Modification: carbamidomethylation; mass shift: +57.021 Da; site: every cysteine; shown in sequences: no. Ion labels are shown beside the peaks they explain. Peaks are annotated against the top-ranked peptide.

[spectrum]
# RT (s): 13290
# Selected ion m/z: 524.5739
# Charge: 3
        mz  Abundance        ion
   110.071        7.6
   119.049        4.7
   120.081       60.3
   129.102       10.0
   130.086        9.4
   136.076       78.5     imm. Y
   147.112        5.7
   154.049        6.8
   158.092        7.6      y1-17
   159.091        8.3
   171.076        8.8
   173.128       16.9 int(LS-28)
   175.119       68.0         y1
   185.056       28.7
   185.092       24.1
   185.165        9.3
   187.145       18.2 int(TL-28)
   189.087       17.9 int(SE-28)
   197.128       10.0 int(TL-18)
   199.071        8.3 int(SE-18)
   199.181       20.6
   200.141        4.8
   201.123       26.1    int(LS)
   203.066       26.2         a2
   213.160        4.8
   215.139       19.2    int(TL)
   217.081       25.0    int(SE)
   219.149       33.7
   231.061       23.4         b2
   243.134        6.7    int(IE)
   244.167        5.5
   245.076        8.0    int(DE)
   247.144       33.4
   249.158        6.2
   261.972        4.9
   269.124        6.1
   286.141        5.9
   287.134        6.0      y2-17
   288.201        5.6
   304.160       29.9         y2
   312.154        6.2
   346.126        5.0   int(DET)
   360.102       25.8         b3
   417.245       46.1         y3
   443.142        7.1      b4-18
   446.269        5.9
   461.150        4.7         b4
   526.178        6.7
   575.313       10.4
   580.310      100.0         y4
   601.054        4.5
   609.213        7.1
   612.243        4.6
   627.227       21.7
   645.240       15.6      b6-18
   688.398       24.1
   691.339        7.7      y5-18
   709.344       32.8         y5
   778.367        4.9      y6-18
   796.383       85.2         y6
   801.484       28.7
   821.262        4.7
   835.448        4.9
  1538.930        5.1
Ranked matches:
1. DDETTTLSEYIER [very strong, 99%]
Modified residues: none | Chemical formula: C65H102N16O29 | Theoretical neutral mass: 1570.6999 Da | Precursor error: +0.0 ppm | Bonds covered: 9 of 12 | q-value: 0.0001 | Protein: Heat shock protein 90 (TRIADDRAFT_34310, B3SE50) | Stretches of unproven order: T5-L7

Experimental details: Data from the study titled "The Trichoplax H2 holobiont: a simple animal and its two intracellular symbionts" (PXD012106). Species sampled: Trichoplax sp. H2. Sample conditions: material: whole animals. Enzyme used for proteolysis: trypsin. MS instrument: Q Exactive | fragmentation: HCD.